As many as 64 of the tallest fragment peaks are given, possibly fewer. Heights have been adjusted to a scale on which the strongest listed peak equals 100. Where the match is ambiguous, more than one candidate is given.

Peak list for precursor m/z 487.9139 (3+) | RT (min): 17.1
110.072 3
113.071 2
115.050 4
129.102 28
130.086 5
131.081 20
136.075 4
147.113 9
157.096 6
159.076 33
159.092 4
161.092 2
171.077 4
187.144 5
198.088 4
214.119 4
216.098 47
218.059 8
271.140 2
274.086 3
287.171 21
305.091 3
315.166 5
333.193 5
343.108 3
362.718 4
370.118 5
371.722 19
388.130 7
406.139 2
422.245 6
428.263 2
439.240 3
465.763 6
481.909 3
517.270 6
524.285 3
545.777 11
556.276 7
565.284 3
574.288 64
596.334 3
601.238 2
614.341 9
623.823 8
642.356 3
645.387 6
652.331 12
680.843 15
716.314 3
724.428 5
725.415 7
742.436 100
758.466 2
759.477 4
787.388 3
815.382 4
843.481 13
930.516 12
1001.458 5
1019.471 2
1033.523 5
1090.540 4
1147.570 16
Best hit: TGGVGGCSTPGRVWK
Match probability: 99%
Precursor mass error: +0.3 ppm
Matched intensity: 85%
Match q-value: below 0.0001
Protein's organism: Akkermansia muciniphila
Residues whose order the peaks leave open: G11-V13
Peak assignments: 115.050 = internal-GG, 129.102 = y1-18, 130.086 = y1-17, 131.081 = a2, 147.113 = y1, 157.096 = internal-GV, 159.076 = b2, 159.092 = imm(W), 198.088 = b3-18, 214.119 = internal-GGV, 216.098 = b3, 218.059 = internal-GGC, 271.140 = internal-GGVG, 287.171 = a4, 305.091 = internal-GGCS, 315.166 = b4, 333.193 = y2, 371.722 = y6^2, 422.245 = y7^2, 465.763 = y8^2, 481.909 = precursor-18^3, 517.270 = y9^2, 545.777 = y10^2, 556.276 = b13-18^2, 574.288 = y11^2, 596.334 = internal-PGRVW, 601.238 = b8-18, 623.823 = y12^2, 645.387 = y5, 652.331 = y13^2, 680.843 = y14^2, 725.415 = y6-17, 742.436 = y6, 843.481 = y7, 930.516 = y8, 1033.523 = y9, 1090.540 = y10, 1147.570 = y11

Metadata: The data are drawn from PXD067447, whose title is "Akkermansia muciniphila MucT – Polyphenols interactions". The biological material was derived from Akkermansia muciniphila ATCC BAA-835. Sample details: strain: MucT (ATCC BAA-835); material: cells; medium: basal medium; treatment: vehicle control; time: 21 h. Cleavage enzyme: trypsin. Acquired on Orbitrap Exploris 480 with HCD.